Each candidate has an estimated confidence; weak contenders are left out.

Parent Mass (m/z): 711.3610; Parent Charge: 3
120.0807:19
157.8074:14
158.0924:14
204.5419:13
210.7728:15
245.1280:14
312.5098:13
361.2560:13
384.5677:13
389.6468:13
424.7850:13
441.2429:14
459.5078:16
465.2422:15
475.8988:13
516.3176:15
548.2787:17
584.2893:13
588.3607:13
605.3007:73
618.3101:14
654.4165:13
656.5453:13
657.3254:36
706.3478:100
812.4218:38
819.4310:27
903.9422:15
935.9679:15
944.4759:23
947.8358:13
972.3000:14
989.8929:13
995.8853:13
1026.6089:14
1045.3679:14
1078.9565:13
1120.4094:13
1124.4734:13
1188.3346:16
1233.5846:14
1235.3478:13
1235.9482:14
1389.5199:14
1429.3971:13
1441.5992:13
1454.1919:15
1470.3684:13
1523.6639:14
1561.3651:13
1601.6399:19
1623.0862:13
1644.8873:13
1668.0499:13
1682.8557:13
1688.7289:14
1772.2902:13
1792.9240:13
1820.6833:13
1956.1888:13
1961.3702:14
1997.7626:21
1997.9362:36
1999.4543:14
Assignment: FPWRPQPFEQLTGSTANR 0.90
Elemental formula: C97H142N28O27 | Precursor mass error: +0.6 ppm | Intensity explained: 36% | Cleavages seen: 6 of 17 | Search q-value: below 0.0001 | Organism: Chlamydomonas reinhardtii | Precursor neutral mass: 2131.061 Da | Residues whose order the peaks leave open: F1-P2, W3-Q6, P7-Q10, S14-R18
Marked peaks: y5 (548.28) | y6 (605.30) | y7 (706.35) | y8 (819.43) | y16++ (944.48) | b2 (245.13) | b6 (812.42) | b10++ (657.33) | y1-NH3 (158.09) | y9-H2O++ (465.24) | y16-NH3++ (935.97) | b9-H2O++ (584.29) | Imm-F (120.08)

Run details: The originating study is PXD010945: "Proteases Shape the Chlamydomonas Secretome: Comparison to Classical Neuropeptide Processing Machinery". Sample organism: Chlamydomonas reinhardtii. Peptides were generated by digestion with trypsin. MS/MS acquired on Orbitrap Fusion.